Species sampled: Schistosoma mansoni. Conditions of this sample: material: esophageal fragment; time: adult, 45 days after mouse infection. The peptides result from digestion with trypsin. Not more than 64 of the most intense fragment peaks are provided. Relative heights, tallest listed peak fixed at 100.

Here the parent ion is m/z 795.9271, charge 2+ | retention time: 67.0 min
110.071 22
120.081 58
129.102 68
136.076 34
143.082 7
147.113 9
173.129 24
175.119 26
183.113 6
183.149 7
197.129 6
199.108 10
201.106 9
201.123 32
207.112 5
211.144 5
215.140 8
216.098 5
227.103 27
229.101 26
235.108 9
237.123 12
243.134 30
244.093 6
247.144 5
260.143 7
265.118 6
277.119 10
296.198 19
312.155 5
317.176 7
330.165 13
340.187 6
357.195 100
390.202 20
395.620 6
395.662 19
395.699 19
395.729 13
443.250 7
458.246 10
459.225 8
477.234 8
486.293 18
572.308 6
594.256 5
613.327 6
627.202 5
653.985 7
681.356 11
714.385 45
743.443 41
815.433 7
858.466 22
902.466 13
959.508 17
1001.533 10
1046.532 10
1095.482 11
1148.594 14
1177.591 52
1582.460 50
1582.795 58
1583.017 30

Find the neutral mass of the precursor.
1589.840 Da, the result of (m/z minus 1.00728) times 2.

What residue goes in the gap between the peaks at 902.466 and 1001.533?
Observed 99.067, residue mass 99.068, matched to valine (V).

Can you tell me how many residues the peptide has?
The peptide is 14 residues long.

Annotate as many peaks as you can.
120.081 (F immonium); 173.129 (a2+); 183.113 (b2-H2O+); 201.123 (b2+); 243.134 (y2-H2O+); 296.198 (b3-H2O+); 312.155 (int SLE-H2O); 330.165 (int SLE); 340.187 (y3-H2O+); 357.195 (int PMK); 390.202 (int LEF); 443.250 (b4+); 458.246 (int TPMK); 477.234 (int SLEF); 486.293 (y4+); 572.308 (b5-H2O+); 714.385 (y6+); 815.433 (y7+); 902.466 (y8+); 1001.533 (y9+); 1148.594 (y10+)

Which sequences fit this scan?
LSLEFVSTPMKPEL
Match confidence: secure, 99%
Alternative assignments: -

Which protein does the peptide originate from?
Myeloid-derived growth factor (A0A5K4F7H2), residues 143 to 156; it is shared, with other genes numbering 1.

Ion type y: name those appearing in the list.
y4, y6, y7, y8, y9 and y10.

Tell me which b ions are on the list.
b2 and b4.

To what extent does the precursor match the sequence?
Calculated m/z 795.9260 implies an error of +1.4 ppm.